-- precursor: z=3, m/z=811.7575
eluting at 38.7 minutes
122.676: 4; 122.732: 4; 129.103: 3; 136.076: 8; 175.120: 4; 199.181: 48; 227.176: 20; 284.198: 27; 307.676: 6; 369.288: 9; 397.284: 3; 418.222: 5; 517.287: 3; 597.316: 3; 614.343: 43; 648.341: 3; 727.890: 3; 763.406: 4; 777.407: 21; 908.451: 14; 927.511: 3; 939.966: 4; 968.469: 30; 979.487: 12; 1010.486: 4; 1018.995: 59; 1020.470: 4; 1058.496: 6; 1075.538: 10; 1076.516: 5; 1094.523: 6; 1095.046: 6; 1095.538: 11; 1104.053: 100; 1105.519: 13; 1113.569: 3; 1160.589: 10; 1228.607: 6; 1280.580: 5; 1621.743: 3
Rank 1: LLGLTGTRPMIGEDAMYPVGWR
How sure: 99%
Also possible: none
Elemental formula: C109H173N29O30S2 | Calculated mass: 2432.2345 Da | Bonds covered: 16 of 21 | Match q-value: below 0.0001 | Organism: Nitratidesulfovibrio vulgaris | Neutral mass: 2432.251 Da | Order not shown by the fragments: T7-R8, P9-I11, G12-E13, G20-W21
Ion assignments: 136.076 -> immonium Y, 175.120 -> y1, 199.181 -> a2, 227.176 -> b2, 284.198 -> b3, 307.676 -> y5++, 369.288 -> a4, 397.284 -> b4, 418.222 -> y3, 517.287 -> y4, 597.316 -> y5-NH3, 614.343 -> y5, 727.890 -> b14++, 763.406 -> b15++, 777.407 -> y6, 908.451 -> y7, 939.966 -> y16++, 968.469 -> y17++, 979.487 -> y8, 1010.486 -> y18-NH3++, 1018.995 -> y18++, 1075.538 -> y19++, 1094.523 -> y9, 1095.046 -> y20-H2O++, 1095.538 -> y20-NH3++, 1104.053 -> y20++, 1160.589 -> y21++, 1280.580 -> y11, 1621.743 -> y14

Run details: The study covers Nitratidesulfovibrio vulgaris str. Hildenborough and Methanococcus maripaludis S2. Conditions of this sample: material: whole cells; medium: CCMA medium, anaerobic, 37 °C; time: stationary phase. Protein digestion was performed with trypsin. Fragmentation: HCD; instrument: Orbitrap Exploris 480.